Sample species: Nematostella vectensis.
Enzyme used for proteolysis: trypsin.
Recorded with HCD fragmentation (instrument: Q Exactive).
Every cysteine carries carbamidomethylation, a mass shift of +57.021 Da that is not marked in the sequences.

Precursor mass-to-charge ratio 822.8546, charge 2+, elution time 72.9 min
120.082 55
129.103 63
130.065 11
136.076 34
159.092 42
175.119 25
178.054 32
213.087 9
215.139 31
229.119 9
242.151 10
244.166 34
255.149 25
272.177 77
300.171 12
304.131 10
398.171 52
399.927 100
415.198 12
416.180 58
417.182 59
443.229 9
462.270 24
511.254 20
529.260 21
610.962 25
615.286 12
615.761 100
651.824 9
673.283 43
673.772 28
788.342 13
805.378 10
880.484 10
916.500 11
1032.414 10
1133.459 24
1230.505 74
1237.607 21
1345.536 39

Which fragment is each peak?
175.119 y1
788.342 y6
1032.414 y8
1133.459 y9
1230.505 y10
615.761 y10^2+
1345.536 y11
673.283 y11^2+
300.171 b2
415.198 b3
272.177 a2
159.092 Imm-W

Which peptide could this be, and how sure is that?
1. WLDPTEDDHMTER - near certain, 99%

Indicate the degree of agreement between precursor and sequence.
Calculated m/z: 822.8516; error: +3.7 ppm.

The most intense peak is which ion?
Ion: y10^2+. m/z: 615.761. Corresponds to the last 10 residues (PTEDDHMTER), charge 2+.

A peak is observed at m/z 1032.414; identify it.
m/z 1032.414 corresponds to y8, i.e. the last 8 residues (EDDHMTER), charge 1+.

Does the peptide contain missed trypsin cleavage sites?
There are none.